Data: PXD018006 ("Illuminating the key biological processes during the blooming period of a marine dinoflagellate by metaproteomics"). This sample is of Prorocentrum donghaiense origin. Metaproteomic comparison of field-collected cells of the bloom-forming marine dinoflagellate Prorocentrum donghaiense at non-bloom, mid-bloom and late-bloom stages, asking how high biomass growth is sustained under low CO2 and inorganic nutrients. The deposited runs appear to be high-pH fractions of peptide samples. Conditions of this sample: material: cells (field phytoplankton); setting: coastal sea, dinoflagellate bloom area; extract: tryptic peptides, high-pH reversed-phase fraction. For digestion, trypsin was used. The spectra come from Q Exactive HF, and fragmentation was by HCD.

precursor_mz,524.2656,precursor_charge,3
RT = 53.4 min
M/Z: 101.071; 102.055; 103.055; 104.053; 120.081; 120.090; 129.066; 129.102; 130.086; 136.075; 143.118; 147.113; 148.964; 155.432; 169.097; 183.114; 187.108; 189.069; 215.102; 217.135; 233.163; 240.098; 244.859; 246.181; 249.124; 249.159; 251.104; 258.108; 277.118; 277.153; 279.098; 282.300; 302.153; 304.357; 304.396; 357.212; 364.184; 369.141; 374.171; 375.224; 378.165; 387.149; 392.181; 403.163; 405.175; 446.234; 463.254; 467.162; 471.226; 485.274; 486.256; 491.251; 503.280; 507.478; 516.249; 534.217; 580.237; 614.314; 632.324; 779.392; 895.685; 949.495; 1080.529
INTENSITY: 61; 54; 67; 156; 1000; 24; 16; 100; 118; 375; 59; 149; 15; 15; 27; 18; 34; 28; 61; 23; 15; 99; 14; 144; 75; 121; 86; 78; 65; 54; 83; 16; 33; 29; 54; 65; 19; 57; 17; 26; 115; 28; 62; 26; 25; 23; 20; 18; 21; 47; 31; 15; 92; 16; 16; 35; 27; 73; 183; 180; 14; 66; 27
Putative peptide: VDYIMGLFEQEVK (confident)
Mods: none
Chemical formula: C72H111N15O22S
Matched intensity: 88%
Cleavages seen: 10 of 12
Observed mass: 1569.775 Da
Residues the ladder does not order: V1-D2, G6-L7
Labelled peaks: 147.113 is y1+, 246.181 is y2+, 375.224 is y3+, 503.280 is y4+, 632.324 is y5+, 779.392 is y6+, 949.495 is y8+, 1080.529 is y9+, 215.102 is b2+, 378.165 is b3+, 491.251 is b4+, 129.102 is y1-H2O+, 130.086 is y1-NH3+, 357.212 is y3-H2O+, 485.274 is y4-H2O+, 486.256 is y4-NH3+, 614.314 is y5-H2O+, 187.108 is a2+, 463.254 is a4+, 189.069 is int(MG), 240.098 is int(EQ-H2O), 249.124 is int(FE-CO), 249.159 is int(YI-CO), 251.104 is int(DY-CO), 258.108 is int(EQ), 277.118 is int(FE), 277.153 is int(YI), 279.098 is int(DY), 302.153 is int(IMG), 369.141 is int(EQE-H2O), 387.149 is int(EQE), 392.181 is int(DYI), 405.175 is int(FEQ), 534.217 is int(FEQE), 101.071 is immonium Q, 102.055 is immonium E, 104.053 is immonium M, 120.081 is immonium F, 136.075 is immonium Y